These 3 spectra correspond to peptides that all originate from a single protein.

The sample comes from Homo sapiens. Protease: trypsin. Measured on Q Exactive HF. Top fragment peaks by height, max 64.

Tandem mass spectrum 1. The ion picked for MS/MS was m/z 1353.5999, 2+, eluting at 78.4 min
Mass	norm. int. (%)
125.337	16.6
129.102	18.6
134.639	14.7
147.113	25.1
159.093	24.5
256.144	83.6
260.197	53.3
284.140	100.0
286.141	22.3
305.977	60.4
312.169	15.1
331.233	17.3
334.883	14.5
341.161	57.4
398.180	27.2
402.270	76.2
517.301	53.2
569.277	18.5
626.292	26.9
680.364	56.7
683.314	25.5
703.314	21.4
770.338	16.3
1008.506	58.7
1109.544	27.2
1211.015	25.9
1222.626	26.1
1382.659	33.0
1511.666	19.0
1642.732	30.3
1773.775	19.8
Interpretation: VADPWGGSYMMEC(cam)LTNDVYDAALK
How sure: 99%
Fragment annotation:
y1 +K	147.113
y2 +L	260.197
y3 +A	331.233
y4 +A	402.270
y5 +D	517.301
y6 +Y	680.364
y9 +NDV	1008.506
y10 +T	1109.544
y11 +L	1222.626
y12 +C(cam)	1382.659
y14 +ME	1642.732
y15 +M	1773.775
y21^2	1211.015
b3 +VAD	286.141
b5 +PW	569.277
b6 +G	626.292
b7 +G	683.314
b8 +S	770.338
y1-H2O	129.102
PW-CO internal	256.144
PW internal	284.140
PWG internal	341.161
PWGG internal	398.180
immonium W	159.093

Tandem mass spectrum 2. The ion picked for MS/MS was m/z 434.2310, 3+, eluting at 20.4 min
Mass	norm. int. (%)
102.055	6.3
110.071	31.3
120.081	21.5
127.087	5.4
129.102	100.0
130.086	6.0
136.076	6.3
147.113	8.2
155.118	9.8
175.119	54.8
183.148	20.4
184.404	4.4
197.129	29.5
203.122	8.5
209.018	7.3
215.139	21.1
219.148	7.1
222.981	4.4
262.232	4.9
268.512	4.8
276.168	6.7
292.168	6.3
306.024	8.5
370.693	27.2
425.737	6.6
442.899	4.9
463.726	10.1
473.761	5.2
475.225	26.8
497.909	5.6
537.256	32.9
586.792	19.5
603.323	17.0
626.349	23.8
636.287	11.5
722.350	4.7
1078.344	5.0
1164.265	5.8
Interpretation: KVFGEHKANDR
How sure: 99%
Fragment annotation:
y1 +R	175.119
y4 +AND	475.225
y5 +K	603.323
y6^2 +H	370.693
y8^2 +GE	463.726
y9^2 +F	537.256
y10^2 +V	586.792
immonium E	102.055
immonium H	110.071
immonium F	120.081

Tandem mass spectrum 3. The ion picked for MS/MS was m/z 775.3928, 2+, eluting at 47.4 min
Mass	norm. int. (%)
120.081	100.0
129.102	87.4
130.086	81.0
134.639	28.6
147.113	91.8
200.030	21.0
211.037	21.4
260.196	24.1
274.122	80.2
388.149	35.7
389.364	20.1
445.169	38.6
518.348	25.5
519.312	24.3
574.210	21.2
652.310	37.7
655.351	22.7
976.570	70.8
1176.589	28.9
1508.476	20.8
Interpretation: (pyro)-QEFGESKEITSAIK
How sure: 99%
Fragment annotation:
y1 +K	147.113
y2 +I	260.196
y5 +TSA	519.312
y9	976.570
y12^2 +FGE	655.351
b3 +(pyro)-QEF	388.149
b4 +G	445.169
b5 +E	574.210
y1-H2O	129.102
y1-NH3	130.086
immonium F	120.081

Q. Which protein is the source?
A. Methylmalonyl-CoA mutase, mitochondrial (MMUT, P22033).

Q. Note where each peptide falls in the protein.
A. VADPWGGSYMMECLTNDVYDAALK (421-444), KVFGEHKANDR (571-581), QEFGESKEITSAIK (589-602).

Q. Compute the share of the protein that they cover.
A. The sequence coverage is 49 of 750 residues, equal to 7%.